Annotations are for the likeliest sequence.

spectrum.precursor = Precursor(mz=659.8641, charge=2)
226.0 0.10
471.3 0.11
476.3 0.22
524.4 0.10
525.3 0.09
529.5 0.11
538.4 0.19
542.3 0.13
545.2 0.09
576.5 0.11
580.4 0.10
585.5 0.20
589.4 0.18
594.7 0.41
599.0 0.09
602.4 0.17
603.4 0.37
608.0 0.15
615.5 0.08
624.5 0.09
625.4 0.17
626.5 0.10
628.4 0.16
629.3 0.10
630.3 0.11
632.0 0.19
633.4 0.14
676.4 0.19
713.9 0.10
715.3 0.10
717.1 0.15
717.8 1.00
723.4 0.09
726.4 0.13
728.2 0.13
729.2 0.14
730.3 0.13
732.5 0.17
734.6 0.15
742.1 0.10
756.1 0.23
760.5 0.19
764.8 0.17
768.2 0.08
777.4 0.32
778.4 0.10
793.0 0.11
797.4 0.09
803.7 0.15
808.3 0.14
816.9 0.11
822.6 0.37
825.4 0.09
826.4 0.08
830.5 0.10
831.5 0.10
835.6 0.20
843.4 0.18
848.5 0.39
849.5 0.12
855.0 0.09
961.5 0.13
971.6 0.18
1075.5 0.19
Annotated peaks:
b(2)-H2O: 226.0
b(4): 471.3
y(4): 476.3
b(5)-H2O: 524.4
y(10)++: 538.4
b(5): 542.3
y(5): 589.4
b(11)++: 594.7
y(11)++: 602.4
y(6): 676.4
y(7): 777.4
y(7) iso1: 778.4
b(8)-H2O: 825.4
y(8)-H2O: 830.5
b(8): 843.4
y(8): 848.5
y(8) iso1: 849.5
y(9): 961.5
b(9): 971.6
y(10): 1075.5
Assignment: DKNLATSIKSEI, probability 99%
Modifications: none; Theoretical neutral mass: 1317.7140 Da; Precursor error: -0.3 ppm; Intensity explained: 34%; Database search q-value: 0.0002; Observed mass: 1317.714 Da

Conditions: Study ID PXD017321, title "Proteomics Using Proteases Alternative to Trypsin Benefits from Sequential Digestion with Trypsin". Organism(s): Schizosaccharomyces pombe OY26. Sample conditions: strain: oy26; material: whole cell lysate; extract: in-gel digest with AspN. The protease here was Asp-N. Acquisition details: instrument LTQ Orbitrap Elite, fragmentation CID. Fragment masses are of low resolution, good to about 0.5 m/z.